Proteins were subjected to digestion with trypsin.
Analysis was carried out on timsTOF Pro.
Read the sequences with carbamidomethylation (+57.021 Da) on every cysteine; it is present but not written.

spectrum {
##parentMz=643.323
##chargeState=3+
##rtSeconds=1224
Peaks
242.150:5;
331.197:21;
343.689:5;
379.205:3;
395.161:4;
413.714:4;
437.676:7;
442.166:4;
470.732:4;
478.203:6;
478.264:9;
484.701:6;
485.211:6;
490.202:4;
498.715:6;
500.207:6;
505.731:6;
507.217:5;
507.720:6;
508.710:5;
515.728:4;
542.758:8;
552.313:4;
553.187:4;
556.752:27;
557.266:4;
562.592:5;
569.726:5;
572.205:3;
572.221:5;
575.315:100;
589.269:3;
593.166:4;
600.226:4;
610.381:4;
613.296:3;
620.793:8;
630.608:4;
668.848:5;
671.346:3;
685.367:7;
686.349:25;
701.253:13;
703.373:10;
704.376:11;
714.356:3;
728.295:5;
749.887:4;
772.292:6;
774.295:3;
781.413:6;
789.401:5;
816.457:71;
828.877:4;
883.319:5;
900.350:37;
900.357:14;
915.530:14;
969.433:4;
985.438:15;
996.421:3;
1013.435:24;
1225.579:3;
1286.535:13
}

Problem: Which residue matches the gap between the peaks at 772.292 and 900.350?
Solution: The interval measures 128.058 and matches glutamine (Q), residue mass 128.059.

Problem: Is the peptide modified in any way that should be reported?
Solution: Yes. Present: deamidation on N1.

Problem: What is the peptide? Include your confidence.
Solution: N(deam)GDFHEAQLVLQPFPSK
Match confidence: 95%

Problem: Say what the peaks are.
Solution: 331.197: y(3), 478.264: y(4), 575.315: y(5), 703.373: y(6), 816.457: y(7), 915.530: y(8), 572.205: b(5), 701.253: b(6), 772.292: b(7), 900.350: b(8), 1013.435: b(9), 507.217: b(9)²⁺, 556.752: b(10)²⁺, 1225.579: b(11), 613.296: b(11)²⁺, 685.367: y(6)-H2O, 686.349: y(6)-NH3, 883.319: b(8)-NH3, 442.166: b(8)-NH3²⁺, 996.421: b(9)-NH3, 498.715: b(9)-NH3²⁺, 985.438: a(9), 242.150: int(QL), 485.211: int(FHEA), 507.720: b(9)²⁺ iso1